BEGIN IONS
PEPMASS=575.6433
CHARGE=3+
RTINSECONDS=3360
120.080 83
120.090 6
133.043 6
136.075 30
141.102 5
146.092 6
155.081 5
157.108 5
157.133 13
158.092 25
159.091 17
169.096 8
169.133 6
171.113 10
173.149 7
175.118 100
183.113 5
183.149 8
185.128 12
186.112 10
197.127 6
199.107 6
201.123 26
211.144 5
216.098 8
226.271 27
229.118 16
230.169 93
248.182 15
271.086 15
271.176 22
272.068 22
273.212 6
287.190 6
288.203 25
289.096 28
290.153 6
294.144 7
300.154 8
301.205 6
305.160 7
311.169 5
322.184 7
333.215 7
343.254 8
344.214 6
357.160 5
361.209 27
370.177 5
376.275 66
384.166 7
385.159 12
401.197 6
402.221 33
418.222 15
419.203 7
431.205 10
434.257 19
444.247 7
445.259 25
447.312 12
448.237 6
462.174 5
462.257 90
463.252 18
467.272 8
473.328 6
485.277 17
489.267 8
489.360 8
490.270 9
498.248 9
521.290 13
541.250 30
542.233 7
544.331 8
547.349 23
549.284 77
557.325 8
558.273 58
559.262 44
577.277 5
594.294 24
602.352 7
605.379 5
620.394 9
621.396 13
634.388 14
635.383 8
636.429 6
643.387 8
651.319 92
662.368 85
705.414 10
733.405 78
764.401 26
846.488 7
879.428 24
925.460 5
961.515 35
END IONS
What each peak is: y1 175.118, y2 322.184, y5 594.294, y6 651.319, y7 764.401, y8 879.428, b1 287.190, b3 549.284, b4 662.368, b5 733.405, b6 846.488, b7 961.515, y1-18 157.108, y1-17 158.092, y2-17 305.160, y3-17 419.203, a3 521.290, a5 705.414, int. GGT 216.098, int. ALD 300.154, imm F 120.080, whole tag 230.169
Proposed peptides:
* [+229.1629]-GDFLALDLGGTNFR (0.99)
Modified residues: a TMT 6/10/11-plex tag on the N-terminus
Theoretical neutral mass: 1723.9096 Da
Error: -0.9 ppm
Intensity explained: 43%
Bonds covered: 10 of 13
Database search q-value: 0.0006
Measured neutral mass: 1723.908 Da
Order taken from the database: D2-F3, G10-N12

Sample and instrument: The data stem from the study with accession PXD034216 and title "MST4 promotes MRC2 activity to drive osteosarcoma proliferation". The sample is from Homo sapiens. Recorded for this sample: strain: SaOS-2; material: osteosarcoma cells; tmt mix: MST4 overexpression and empty vector control, three replicates each. Peptides were generated by digestion with trypsin. The mass spectrometer used was Orbitrap Fusion, with HCD as the fragmentation method.